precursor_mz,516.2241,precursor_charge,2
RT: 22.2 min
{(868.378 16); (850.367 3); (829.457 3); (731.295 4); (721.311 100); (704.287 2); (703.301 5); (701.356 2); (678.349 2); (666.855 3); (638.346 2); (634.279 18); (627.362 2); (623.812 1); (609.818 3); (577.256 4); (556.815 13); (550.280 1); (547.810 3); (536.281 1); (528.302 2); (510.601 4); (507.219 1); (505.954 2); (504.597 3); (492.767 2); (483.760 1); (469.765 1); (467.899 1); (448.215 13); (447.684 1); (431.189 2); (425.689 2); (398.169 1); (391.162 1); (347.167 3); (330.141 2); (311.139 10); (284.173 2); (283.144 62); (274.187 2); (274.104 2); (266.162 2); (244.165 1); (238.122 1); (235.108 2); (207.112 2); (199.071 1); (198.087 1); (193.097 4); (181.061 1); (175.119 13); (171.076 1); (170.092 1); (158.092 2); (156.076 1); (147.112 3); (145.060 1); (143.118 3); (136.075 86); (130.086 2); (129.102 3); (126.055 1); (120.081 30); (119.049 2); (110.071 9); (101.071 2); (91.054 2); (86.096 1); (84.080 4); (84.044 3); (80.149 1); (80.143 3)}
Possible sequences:
- YFSGETGDR	0.99
PTMs: none | Calculated mass: 1030.4356 Da | Precursor mass error: -1.9 ppm | Share of listed intensity explained: 77% | Cleavages seen: 7 of 8 | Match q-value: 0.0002 | Residues whose order the peaks leave open: G7-D8
Fragment ions:
- imm. E-H2O, 84.044
- imm. F, 120.081
- imm. Y, 136.075
- internal SG, 145.060
- y1-NH3+, 158.092
- y1+, 175.119
- internal FS-CO, 207.112
- internal FS, 235.108
- internal SGE, 274.104
- a2+, 283.144
- b2+, 311.139
- y3-NH3+, 330.141
- y3+, 347.167
- b3+, 398.169
- y8-H2O++, 425.689
- y4-NH3+, 431.189
- y4+, 448.215
- precursor-H2O++, 507.219
- y5+, 577.256
- y6+, 634.279
- y7-H2O+, 703.301
- y7-NH3+, 704.287
- y7+, 721.311
- y8-H2O+, 850.367
- y8+, 868.378

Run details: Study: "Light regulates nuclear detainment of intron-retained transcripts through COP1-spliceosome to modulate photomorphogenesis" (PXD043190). The material is from Arabidopsis thaliana. Recorded for this sample: genotype: DCS3 overexpression (HA tag); treatment: immunoprecipitation bait DCS3 (HA tag). The enzyme used for digestion was trypsin. These are HCD spectra acquired on Orbitrap Fusion.